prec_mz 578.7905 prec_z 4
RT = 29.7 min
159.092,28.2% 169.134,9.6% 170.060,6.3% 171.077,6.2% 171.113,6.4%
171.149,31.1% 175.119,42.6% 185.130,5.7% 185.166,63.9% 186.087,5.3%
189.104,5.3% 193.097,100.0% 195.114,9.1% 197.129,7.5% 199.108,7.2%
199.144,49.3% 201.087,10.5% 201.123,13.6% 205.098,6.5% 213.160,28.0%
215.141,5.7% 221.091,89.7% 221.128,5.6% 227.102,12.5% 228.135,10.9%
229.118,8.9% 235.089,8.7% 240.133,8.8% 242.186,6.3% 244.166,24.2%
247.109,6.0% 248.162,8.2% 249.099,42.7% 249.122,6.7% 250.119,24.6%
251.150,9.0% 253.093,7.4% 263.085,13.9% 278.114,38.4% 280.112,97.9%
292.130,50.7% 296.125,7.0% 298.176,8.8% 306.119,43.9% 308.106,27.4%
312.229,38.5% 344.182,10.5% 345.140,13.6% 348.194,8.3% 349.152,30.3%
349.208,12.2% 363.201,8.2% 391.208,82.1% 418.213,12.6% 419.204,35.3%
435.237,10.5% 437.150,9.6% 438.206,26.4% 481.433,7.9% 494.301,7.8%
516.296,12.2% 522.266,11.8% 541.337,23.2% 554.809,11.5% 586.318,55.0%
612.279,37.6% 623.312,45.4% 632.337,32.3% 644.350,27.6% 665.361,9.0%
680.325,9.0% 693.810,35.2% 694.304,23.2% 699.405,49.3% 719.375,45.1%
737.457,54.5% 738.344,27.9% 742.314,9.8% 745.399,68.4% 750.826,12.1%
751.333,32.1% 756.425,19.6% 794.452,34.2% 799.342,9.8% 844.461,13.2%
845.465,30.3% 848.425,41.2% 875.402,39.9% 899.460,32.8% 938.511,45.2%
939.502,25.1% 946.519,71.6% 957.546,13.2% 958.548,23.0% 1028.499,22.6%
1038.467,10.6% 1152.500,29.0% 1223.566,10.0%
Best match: IKSGEAIINYANYHDTSPYR [99%]
Modifications: none
Elemental formula: C103H154N28O33
Calculated monoisotopic mass: 2311.1233 Da
Intensity explained: 23%
Bond coverage: 14 of 19
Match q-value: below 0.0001
Organism: Mus musculus
Precursor neutral mass: 2311.133 Da
Residues whose order the peaks leave open: I1-K2, S3-A6, P18-Y19
Ion assignments:
586.318	b(6)
699.405	b(7)
623.312	y(5)
719.375	b(13)(2+)
175.119	y(1)
875.402	y(7)
612.279	y(10)(2+)
693.810	y(11)(2+)
349.152	int(NYA)
1152.500	y(9)
738.344	y(6)
438.206	y(7)(2+)
345.140	int(SGEA)
418.213	y(3)-17
750.826	y(12)(2+)
522.266	y(4)
1038.467	y(8)
435.237	y(3)
742.314	y(12)-17(2+)
242.186	b(2)

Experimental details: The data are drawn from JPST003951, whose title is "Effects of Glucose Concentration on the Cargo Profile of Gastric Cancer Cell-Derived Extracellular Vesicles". The sample material stems from Mus musculus. Sample details: strain: GAN-KP gastric cancer cells; material: extracellular vesicles from conditioned medium. The digesting enzyme was trypsin. Acquisition was done on Q Exactive.